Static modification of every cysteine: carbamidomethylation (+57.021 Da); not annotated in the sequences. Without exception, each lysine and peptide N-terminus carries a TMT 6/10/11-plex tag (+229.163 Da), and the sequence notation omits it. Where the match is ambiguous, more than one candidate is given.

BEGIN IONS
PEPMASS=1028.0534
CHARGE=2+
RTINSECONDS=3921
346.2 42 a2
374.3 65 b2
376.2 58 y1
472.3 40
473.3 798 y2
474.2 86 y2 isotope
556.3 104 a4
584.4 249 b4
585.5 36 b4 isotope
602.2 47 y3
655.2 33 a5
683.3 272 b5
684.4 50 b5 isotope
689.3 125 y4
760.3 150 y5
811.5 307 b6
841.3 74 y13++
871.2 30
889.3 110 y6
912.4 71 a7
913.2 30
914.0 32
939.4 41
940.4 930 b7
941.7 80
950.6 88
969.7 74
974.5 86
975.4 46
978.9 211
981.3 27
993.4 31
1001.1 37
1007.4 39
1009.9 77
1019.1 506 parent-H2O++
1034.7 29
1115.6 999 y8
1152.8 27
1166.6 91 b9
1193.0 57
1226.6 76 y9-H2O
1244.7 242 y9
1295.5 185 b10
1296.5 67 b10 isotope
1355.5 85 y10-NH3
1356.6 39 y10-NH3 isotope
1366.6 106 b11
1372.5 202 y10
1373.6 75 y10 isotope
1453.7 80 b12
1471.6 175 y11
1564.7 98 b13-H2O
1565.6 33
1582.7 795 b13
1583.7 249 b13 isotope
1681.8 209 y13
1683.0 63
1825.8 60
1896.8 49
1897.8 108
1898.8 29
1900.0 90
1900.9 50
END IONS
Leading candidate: GSPIVQEPEEASEPK, 99%
Modified residues: only the fixed ones | Theoretical neutral mass: 2054.0937 Da | Share of listed intensity explained: 83% | Backbone bonds with an ion: 11 of 14 | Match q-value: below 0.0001 | From protein: Ankyrin-2 (Ank2, Q8C8R3) | Organism: Mus musculus | Residues the ladder does not order: G1-S2, P3-I4, P8-E9

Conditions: Species sampled: Mus musculus. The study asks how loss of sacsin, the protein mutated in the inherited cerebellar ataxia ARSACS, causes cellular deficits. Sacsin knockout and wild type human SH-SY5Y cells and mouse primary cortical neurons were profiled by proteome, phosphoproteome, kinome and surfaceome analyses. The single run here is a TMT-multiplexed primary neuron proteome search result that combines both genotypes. Digestion enzyme: trypsin. Precursors were fragmented using CID. Expect fragment mass errors of up to 0.5 m/z.